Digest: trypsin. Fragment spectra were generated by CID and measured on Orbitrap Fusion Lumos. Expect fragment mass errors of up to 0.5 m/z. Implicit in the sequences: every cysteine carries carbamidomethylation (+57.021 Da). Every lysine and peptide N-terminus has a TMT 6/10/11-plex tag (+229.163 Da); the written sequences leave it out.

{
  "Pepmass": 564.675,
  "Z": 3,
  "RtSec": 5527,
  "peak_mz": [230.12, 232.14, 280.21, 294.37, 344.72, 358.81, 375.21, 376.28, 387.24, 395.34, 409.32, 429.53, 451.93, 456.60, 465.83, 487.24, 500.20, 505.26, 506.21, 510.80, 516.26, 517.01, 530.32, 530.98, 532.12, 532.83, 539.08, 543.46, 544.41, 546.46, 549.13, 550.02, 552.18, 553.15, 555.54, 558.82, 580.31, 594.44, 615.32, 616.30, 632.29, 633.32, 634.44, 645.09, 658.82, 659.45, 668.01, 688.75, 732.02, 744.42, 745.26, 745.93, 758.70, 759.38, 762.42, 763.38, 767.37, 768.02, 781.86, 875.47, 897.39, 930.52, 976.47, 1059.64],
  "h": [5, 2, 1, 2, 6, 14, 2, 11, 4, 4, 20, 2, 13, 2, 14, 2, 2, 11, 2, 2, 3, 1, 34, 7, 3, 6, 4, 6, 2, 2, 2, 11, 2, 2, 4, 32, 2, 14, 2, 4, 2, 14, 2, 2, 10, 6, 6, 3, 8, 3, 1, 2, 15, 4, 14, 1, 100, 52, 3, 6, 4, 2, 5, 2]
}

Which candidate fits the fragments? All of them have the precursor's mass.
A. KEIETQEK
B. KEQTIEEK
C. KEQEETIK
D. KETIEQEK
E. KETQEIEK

Candidate D: KETIEQEK.

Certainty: 99%
Peak identities: 358.81 (b2++), 376.28 (y1), 409.32 (b3++), 465.83 (b4++), 505.26 (y2), 506.21 (y2 M+1), 530.32 (b5++), 558.82 (p-H2O+++), 594.44 (b6++), 616.30 (y3-NH3), 633.32 (y3), 634.44 (y3 M+1), 658.82 (b7++), 744.42 (y4-H2O), 745.26 (y4-H2O M+1), 762.42 (y4), 763.38 (y4 M+1), 875.47 (y5), 930.52 (b4), 976.47 (y6), 1059.64 (b5)